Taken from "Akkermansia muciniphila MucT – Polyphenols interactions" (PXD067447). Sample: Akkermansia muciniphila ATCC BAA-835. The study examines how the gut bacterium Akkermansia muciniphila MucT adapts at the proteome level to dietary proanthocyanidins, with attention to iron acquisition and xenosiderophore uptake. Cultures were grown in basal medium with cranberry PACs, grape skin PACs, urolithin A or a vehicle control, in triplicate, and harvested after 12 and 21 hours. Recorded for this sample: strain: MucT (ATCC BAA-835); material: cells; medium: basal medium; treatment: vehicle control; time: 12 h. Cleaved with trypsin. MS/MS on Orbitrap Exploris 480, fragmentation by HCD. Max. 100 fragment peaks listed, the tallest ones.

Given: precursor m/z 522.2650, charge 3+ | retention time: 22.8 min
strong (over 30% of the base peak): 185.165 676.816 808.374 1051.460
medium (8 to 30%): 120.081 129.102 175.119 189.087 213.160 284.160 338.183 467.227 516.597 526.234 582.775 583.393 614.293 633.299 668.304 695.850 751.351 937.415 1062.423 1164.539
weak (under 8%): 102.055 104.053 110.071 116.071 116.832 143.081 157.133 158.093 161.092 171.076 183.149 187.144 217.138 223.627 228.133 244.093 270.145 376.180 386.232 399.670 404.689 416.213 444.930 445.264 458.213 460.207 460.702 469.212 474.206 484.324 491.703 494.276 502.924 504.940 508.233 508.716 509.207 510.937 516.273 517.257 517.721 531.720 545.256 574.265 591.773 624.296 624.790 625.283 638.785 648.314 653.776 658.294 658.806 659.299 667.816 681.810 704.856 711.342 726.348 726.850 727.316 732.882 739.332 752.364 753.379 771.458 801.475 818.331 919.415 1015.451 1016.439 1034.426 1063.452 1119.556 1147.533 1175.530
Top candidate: LVSTINEGHFEYR 0.99
Mods: none
Elemental formula: C70H105N19O22
Precursor error: +3.2 ppm
Share of listed intensity explained: 71%
Cleavages seen: 12 of 12
Taxon: Akkermansia muciniphila
Stretches of unproven order: none
Marked peaks:
102.055,imm. E
110.071,imm. H
120.081,imm. F
158.093,y1-NH3
161.092,internal-ST-CO
171.076,internal-ST-H2O
175.119,y1
185.165,a2
189.087,internal-ST
213.160,b2
228.133,internal-IN
244.093,internal-NE
338.183,y2
376.180,y5 2+
404.689,y6 2+
416.213,internal-STIN
460.207,y7-H2O 2+
460.702,y7-NH3 2+
467.227,y3
469.212,y7 2+
517.721,y8-NH3 2+
526.234,y8 2+
574.265,y9-NH3 2+
582.775,y9 2+
614.293,y4
624.296,y10-H2O 2+
624.790,y10-NH3 2+
633.299,y10 2+
667.816,y11-H2O 2+
668.304,y11-NH3 2+
676.816,y11 2+
726.348,y12 2+
726.850,y12 2+ isotope
751.351,y5
808.374,y6
937.415,y7
1034.426,y8-NH3
1051.460,y8
1164.539,y9